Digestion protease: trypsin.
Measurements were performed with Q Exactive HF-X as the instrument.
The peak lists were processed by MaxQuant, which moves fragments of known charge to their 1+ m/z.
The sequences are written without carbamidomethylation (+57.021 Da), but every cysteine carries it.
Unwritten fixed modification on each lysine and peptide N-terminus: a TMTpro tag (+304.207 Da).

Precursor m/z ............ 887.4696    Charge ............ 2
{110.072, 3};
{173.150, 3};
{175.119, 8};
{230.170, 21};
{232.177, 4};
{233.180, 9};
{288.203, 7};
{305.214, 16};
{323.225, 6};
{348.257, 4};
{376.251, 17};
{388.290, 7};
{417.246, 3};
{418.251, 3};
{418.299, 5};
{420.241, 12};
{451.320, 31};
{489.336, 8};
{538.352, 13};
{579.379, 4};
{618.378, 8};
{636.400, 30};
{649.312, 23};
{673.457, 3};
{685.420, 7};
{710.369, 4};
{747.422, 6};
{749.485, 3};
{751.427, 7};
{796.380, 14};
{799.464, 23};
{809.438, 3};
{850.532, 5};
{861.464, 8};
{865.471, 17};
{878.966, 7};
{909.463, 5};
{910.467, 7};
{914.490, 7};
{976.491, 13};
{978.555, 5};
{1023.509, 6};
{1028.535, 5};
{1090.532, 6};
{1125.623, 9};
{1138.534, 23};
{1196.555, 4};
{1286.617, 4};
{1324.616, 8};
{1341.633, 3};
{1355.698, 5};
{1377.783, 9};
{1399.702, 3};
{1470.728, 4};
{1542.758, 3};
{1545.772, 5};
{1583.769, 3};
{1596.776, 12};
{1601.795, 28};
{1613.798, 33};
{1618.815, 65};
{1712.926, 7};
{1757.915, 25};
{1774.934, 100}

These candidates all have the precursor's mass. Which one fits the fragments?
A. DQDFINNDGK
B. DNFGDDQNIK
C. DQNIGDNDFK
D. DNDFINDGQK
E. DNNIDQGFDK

DNDFINDGQK, option D.

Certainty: 0.99
Assignments: intact tag (305.214), b1 (420.241), y1 (451.320), y2 (579.379), y3 (636.400), b3 (649.312), y4 (751.427), b4 (796.380), y5 (865.471), b5 (909.463), y6 (978.555), b6 (1023.509), y7 (1125.623), b7 (1138.534)